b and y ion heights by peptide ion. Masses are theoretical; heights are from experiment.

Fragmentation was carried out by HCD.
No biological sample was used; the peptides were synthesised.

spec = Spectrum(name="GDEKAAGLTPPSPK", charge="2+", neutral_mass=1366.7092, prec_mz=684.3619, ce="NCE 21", mz_array=[598.338, 525.303, 843.421, 938.531, 796.456, 867.493, 626.351, 572.267, 501.230, 742.373, 533.816, 244.166, 1124.558, 430.193, 739.435, 629.289, 302.098, 428.250, 1066.625], intensity_array=[100, 46, 34, 34, 28, 25, 23, 22, 19, 17, 14, 12, 9, 7, 4, 3, 2, 1, 1], label=["y12²⁺", "y5", "b9", "y10", "y8", "y9", "y6", "b6", "b5", "b8", "y11²⁺", "y2", "b12", "b4", "y7", "b7", "b3", "y4", "y11"])

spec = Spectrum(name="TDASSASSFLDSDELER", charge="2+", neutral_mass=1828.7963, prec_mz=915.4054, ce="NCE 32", mz_array=[1297.591, 217.082, 748.347, 1210.559, 863.374, 976.458, 1123.527, 288.119, 546.288, 1368.628, 1455.660, 175.119, 417.246, 1542.692, 375.151, 661.315, 304.162, 533.220, 462.183, 1613.729, 620.252, 707.284, 1728.756], intensity_array=[100, 79, 72, 70, 64, 63, 50, 43, 39, 39, 32, 26, 17, 15, 14, 10, 9, 9, 8, 4, 3, 2, 1], label=["y11", "b2", "y6", "y10", "y7", "y8", "y9", "b3", "y4", "y12", "y13", "y1", "y3", "y14", "b4", "y5", "y2", "b6", "b5", "y15", "b7", "b8", "y16"])

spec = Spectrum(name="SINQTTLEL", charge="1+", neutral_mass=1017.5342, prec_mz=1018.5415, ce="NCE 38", mz_array=[201.123, 315.166, 443.225, 544.273, 261.145, 132.102, 645.320, 374.229], intensity_array=[100, 69, 30, 9, 6, 4, 4, 3], label=["b2", "b3", "b4", "b5", "y2", "y1", "b6", "y3"])

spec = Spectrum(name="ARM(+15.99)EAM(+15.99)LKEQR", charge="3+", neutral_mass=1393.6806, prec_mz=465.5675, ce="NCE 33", mz_array=[432.220, 560.315, 303.178, 673.399, 575.261, 175.119, 280.661, 504.223, 722.296, 337.203, 288.134, 446.239, 410.721, 361.652, 584.278, 835.380, 546.762], intensity_array=[100, 80, 60, 48, 33, 29, 26, 24, 22, 21, 18, 13, 7, 7, 7, 6, 6], label=["y3", "y4", "y2", "y5", "b5", "y1", "y4²⁺", "b4", "b6", "y5²⁺", "b5²⁺", "y7²⁺", "y6²⁺", "b6²⁺", "y9²⁺", "b7", "b9²⁺"])

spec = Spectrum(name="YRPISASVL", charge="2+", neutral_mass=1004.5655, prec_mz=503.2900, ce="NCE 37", mz_array=[775.410, 132.102, 688.378, 530.309, 617.341, 320.172, 874.478, 231.170], intensity_array=[100, 89, 38, 21, 21, 20, 15, 14], label=["b7", "y1", "b6", "b4", "b5", "b2", "b8", "y2"])

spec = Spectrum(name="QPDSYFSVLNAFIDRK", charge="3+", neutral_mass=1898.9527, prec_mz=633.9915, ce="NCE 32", mz_array=[863.473, 678.393, 655.367, 976.557, 749.430, 531.325, 581.833, 303.214, 488.782, 736.898, 1162.658, 780.414, 418.241, 432.240, 837.928, 147.113, 375.219, 1075.626, 538.317, 339.700], intensity_array=[100, 64, 57, 49, 38, 36, 31, 28, 23, 19, 16, 14, 14, 14, 11, 9, 5, 5, 5, 4], label=["y7", "y5", "y11²⁺", "y8", "y6", "y4", "y10²⁺", "y2", "y8²⁺", "y12²⁺", "y10", "y13²⁺", "y3", "y7²⁺", "y14²⁺", "y1", "y6²⁺", "y9", "y9²⁺", "y5²⁺"])